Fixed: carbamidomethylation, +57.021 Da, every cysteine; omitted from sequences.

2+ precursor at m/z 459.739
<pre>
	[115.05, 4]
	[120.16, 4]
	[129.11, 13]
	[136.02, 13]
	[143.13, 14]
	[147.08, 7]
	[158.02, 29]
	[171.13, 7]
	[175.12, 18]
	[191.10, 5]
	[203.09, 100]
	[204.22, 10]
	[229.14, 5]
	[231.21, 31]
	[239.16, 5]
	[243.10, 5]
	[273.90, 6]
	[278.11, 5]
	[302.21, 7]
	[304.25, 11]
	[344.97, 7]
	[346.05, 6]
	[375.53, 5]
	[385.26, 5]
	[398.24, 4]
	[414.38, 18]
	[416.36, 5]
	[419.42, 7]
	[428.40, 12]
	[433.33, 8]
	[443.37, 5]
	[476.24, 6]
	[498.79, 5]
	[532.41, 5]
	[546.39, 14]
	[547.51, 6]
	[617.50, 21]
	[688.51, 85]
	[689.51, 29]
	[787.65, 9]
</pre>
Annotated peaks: 175.12 (y1) | 304.25 (y2) | 433.33 (y3) | 546.39 (y4) | 273.90 (y4++) | 617.50 (y5) | 688.51 (y6) | 344.97 (y6++) | 787.65 (y7) | 231.21 (b2) | 302.21 (b3) | 416.36 (y3-NH3) | 203.09 (a2) | 547.51 (y4 isotope) | 689.51 (y6 isotope)
First choice: MVAALEER
Confidence: high
Mods: none
Molecular formula: C38H67N11O13S
Calculated mass: 917.4641 Da
Matched intensity: 64%
Backbone bonds with an ion: 7 of 7
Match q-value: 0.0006
Observed mass: 917.463 Da
Residues whose order the peaks leave open: none

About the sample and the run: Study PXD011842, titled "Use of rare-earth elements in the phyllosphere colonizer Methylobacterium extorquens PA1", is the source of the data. Organism: Methylorubrum extorquens PA1. Cleavage enzyme: trypsin. Instrument: Orbitrap Fusion, HCD. Low-resolution MS/MS; allow 0.5 m/z on fragment masses.